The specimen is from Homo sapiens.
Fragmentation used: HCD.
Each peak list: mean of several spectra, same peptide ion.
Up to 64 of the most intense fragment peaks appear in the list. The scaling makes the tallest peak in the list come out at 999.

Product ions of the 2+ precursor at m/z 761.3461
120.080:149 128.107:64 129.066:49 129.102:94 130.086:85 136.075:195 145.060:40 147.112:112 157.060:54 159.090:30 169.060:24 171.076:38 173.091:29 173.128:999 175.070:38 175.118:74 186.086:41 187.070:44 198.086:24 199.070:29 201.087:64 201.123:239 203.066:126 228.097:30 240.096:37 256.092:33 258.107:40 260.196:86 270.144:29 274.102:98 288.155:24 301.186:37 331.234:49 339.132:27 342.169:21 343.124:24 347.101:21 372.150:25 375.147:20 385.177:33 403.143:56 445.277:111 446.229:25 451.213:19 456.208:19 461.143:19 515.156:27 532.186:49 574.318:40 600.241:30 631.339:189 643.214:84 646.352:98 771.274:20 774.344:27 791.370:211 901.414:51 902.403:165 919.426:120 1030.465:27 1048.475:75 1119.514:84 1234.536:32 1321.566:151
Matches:
* SISDAEQC(cam)GENALK: 0.99
Elemental formula: C60H100N18O26S; Calculated monoisotopic mass: 1520.6777 Da; Bonds covered: 12 of 13
Interpreted peaks: 129.102 -> y1-H2O, 130.086 -> y1-NH3, 147.112 -> y1, 173.091 -> int(AE-CO), 173.128 -> a2, 175.070 -> int(SD-CO), 186.086 -> int(NA), 187.070 -> int(DA), 201.087 -> int(AE), 201.123 -> b2, 203.066 -> int(SD), 240.096 -> int(EQ-H2O), 256.092 -> int(SDA-H2O), 258.107 -> int(EQ), 260.196 -> y2, 270.144 -> b3-H2O, 274.102 -> int(SDA), 288.155 -> b3, 331.234 -> y3, 347.101 -> int(C(cam)GE), 372.150 -> int(GENA), 403.143 -> int(SDAE), 445.277 -> y4, 451.213 -> y8-H2O++, 456.208 -> b5-H2O, 461.143 -> int(C(cam)GEN), 574.318 -> y5, 631.339 -> y6, 774.344 -> y7-NH3, 791.370 -> y7, 901.414 -> y8-H2O, 902.403 -> y8-NH3, 919.426 -> y8, 1030.465 -> y9-H2O, 1048.475 -> y9, 1119.514 -> y10, 1234.536 -> y11, 1321.566 -> y12